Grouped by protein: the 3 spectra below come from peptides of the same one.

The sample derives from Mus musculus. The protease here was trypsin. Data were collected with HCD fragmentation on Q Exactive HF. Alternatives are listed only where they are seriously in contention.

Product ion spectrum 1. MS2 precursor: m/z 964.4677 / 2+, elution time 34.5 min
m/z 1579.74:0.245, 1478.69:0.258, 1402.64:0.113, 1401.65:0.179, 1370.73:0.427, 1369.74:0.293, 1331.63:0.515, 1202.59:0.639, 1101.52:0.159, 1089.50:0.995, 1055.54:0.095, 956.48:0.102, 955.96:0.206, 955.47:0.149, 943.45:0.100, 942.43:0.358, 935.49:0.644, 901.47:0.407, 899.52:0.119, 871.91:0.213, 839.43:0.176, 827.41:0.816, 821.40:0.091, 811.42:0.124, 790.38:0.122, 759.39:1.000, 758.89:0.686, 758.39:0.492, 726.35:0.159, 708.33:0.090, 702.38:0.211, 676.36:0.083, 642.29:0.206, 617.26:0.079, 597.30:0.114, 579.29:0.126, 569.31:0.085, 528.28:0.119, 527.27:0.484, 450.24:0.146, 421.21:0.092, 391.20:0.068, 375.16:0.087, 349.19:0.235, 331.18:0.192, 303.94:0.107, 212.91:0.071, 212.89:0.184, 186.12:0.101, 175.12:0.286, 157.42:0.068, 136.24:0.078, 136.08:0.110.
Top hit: GKYTFEIFDGKDSHQR
Match confidence: 0.99
Annotation: {"175.12": "y1 +R", "527.27": "y4 +SHQ", "642.29": "y5 +D", "827.41": "y7 +GK", "942.43": "y8 +D", "1089.50": "y9 +F", "1202.59": "y10 +I", "1331.63": "y11 +E", "1478.69": "y12 +F", "1579.74": "y13 +T", "790.38": "y13²⁺", "871.91": "y14²⁺ +Y", "186.12": "b2 +GK", "349.19": "b3 +Y", "450.24": "b4 +T", "597.30": "b5 +F", "726.35": "b6 +E", "839.43": "b7 +I", "1101.52": "b9 +FD", "1401.65": "b12 +GKD", "331.18": "b3-H2O", "579.29": "b5-H2O", "708.33": "b6-H2O", "569.31": "a5", "955.47": "p-H2O²⁺", "955.96": "p-NH3²⁺", "136.08": "Imm-Y"}

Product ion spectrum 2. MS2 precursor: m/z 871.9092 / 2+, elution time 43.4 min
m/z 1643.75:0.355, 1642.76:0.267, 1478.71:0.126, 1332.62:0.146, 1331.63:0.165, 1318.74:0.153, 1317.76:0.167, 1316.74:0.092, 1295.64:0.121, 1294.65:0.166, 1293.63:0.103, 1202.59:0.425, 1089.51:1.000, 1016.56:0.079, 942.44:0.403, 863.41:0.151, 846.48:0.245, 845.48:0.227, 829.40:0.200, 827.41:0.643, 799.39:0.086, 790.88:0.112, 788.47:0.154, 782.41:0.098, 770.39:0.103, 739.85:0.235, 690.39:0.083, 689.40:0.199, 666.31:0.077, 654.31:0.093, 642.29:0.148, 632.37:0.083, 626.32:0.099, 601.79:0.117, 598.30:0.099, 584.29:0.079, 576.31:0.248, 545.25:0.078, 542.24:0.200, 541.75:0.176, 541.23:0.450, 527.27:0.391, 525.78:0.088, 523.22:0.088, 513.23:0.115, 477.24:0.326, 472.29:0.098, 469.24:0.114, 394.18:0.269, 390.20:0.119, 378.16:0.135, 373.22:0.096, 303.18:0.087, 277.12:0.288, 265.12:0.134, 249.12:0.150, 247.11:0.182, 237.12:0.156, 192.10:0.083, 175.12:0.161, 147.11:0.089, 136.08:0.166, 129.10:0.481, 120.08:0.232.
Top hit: YTFEIFDGKDSHQR
Match confidence: 0.99
Annotation: {"175.12": "y1 +R", "303.18": "y2 +Q", "527.27": "y4 +SH", "642.29": "y5 +D", "770.39": "y6 +K", "827.41": "y7 +G", "942.44": "y8 +D", "1089.51": "y9 +F", "545.25": "y9²⁺", "1202.59": "y10 +I", "601.79": "y10²⁺", "1331.63": "y11 +E", "666.31": "y11²⁺", "1478.71": "y12 +F", "739.85": "y12²⁺", "265.12": "b2 +YT", "541.23": "b4 +FE", "654.31": "b5 +I", "247.11": "b2-H2O", "394.18": "b3-H2O", "523.22": "b4-H2O", "237.12": "a2", "513.23": "a4", "626.32": "a5", "863.41": "p-NH3²⁺", "249.12": "int TF", "277.12": "int FE", "378.16": "int TFE", "390.20": "int FEI", "120.08": "Imm-F", "136.08": "Imm-Y"}

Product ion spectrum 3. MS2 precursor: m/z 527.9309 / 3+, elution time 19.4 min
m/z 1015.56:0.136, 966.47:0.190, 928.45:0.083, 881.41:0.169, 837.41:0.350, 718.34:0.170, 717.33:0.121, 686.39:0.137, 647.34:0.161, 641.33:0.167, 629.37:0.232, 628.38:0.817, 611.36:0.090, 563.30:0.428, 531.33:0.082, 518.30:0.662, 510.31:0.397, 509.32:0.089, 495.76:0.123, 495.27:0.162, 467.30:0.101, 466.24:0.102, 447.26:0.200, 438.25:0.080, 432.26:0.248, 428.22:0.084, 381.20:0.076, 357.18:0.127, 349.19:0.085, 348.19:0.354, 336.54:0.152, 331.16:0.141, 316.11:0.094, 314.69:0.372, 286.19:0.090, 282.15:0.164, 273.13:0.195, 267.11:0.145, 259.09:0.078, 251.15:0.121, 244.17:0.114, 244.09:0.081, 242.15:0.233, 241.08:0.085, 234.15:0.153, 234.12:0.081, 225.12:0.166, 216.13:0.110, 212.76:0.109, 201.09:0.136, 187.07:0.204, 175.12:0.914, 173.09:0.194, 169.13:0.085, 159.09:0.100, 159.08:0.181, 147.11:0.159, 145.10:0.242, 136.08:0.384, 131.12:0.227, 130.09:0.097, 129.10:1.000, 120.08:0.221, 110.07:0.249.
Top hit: NWHEVNSSPVKER
Match confidence: 0.99
Annotation: {"175.12": "y1 +R", "432.26": "y3 +KE", "531.33": "y4 +V", "628.38": "y5 +P", "314.69": "y5²⁺", "1015.56": "y9", "641.33": "y11²⁺ +HE", "611.36": "y5-NH3", "273.13": "a2", "110.07": "Imm-H", "159.09": "Imm-W"}

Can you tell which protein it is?
Myomesin 2 (Myom2, Q14BI5).

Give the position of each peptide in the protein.
NWHEVNSSPVKER (756-768), GKYTFEIFDGKDSHQR (1299-1314), YTFEIFDGKDSHQR (1301-1314).

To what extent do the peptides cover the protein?
Coverage 2% (29/1463 residues).